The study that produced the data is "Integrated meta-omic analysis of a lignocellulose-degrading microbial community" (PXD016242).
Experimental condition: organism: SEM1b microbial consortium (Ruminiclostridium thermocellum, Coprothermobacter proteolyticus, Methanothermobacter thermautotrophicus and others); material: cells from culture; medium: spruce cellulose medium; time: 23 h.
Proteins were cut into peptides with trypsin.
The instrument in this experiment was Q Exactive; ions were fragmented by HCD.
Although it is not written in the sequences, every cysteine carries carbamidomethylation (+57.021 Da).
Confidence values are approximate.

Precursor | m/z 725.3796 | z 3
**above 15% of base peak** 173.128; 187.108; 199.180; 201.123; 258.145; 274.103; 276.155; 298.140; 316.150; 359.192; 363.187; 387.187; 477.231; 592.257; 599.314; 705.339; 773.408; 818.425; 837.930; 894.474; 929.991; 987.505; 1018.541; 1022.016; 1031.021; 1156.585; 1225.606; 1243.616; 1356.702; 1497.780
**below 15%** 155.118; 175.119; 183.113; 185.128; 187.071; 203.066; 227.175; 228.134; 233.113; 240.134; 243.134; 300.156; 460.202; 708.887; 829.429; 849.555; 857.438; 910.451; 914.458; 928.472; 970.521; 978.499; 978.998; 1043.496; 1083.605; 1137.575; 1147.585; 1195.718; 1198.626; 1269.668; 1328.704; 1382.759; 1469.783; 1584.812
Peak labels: 276.16 -> y2 | 363.19 -> y3 | 477.23 -> y4 | 592.26 -> y5 | 705.34 -> y6 | 818.43 -> y7 | 1018.54 -> y9 | 1147.59 -> y10 | 708.89 -> y12++ | 773.41 -> y13++ | 837.93 -> y14++ | 894.47 -> y15++ | 929.99 -> y16++ | 987.51 -> y17++ | 1031.02 -> y18++ | 201.12 -> b2 | 316.15 -> b3 | 387.19 -> b4 | 914.46 -> b8 | 1156.59 -> b10 | 1243.62 -> b11 | 1356.70 -> b12 | 1469.78 -> b13 | 258.15 -> y2-H2O | 460.20 -> y4-NH3 | 978.50 -> y17-H2O++ | 979.00 -> y17-NH3++ | 1022.02 -> y18-H2O++ | 183.11 -> b2-H2O | 298.14 -> b3-H2O | 1225.61 -> b11-H2O | 173.13 -> a2 | 359.19 -> a4 | 1328.70 -> a12 | 185.13 -> internal AL | 187.07 -> internal DA | 199.18 -> internal II-CO | 203.07 -> internal SD | 227.18 -> internal II | 243.13 -> internal LE | 274.10 -> internal SDA | 300.16 -> internal DAL
Leading candidate: LSDALEERIESIILDNSEK
Probability: 0.99
Elemental formula: C92H156N24O36 | Theoretical neutral mass: 2173.1114 Da | Error: +2.6 ppm | Share of listed intensity explained: 82% | Backbone bonds with an ion: 17 of 18 | From protein: Phosphoglucosamine mutase (glmM, A3DEL6) | Protein positions: 120-138 | Species: Acetivibrio thermocellus | Observed mass: 2173.117 Da | Stretches of unproven order: E18-K19